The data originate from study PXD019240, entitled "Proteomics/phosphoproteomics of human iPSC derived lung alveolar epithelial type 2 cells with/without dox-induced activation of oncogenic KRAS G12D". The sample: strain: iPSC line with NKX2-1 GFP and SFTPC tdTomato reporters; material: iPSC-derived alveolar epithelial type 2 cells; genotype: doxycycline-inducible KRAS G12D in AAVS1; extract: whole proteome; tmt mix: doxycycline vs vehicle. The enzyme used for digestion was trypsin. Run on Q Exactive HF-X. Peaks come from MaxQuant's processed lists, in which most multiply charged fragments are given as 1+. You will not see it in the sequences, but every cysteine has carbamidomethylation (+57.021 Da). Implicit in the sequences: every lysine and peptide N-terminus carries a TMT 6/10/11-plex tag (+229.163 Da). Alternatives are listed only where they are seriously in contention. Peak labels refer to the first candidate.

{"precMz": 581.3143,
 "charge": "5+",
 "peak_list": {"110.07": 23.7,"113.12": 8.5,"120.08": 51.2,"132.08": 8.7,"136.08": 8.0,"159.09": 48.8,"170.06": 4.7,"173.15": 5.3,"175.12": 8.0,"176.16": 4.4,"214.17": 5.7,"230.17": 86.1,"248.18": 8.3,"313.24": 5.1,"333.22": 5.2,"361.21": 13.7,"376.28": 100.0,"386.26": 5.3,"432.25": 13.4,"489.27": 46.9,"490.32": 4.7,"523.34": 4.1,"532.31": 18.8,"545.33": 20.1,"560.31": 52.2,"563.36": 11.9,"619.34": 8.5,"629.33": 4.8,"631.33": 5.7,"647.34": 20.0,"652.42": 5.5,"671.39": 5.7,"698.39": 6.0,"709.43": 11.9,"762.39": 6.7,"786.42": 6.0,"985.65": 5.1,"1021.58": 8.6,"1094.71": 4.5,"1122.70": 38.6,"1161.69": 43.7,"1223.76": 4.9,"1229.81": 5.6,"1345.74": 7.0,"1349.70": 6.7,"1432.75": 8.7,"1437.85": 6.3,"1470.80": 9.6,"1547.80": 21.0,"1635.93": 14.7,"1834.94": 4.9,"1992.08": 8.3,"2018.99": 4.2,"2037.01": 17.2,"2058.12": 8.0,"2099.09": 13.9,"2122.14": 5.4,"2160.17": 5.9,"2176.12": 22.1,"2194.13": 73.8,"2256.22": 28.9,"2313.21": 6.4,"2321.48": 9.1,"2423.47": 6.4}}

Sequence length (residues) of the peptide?
Length: 18 residues.

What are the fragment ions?
376.28  y1 +K
709.43  y3 +FW
1470.80  y8
2058.12  y11 +KDD
2256.22  y13 +PT
361.21  b1 +M
432.25  b2 +A
489.27  b3 +G
560.31  b4 +A
647.34  b5 +S
1432.75  b10
1992.08  b13 +SKD
2194.13  b15 +SD
545.33  y2-17
629.33  b5-18
2176.12  b15-18
333.22  a1
532.31  a4
619.34  a5
671.39  int. PTKD
786.42  int. PTKDD
120.08  F immonium
159.09  W immonium
230.17  tag ion

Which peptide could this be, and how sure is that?
1. MAGASPTKDDSKDSDFWK (99%)

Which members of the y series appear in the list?
y1, y3, y8, y11 and y13.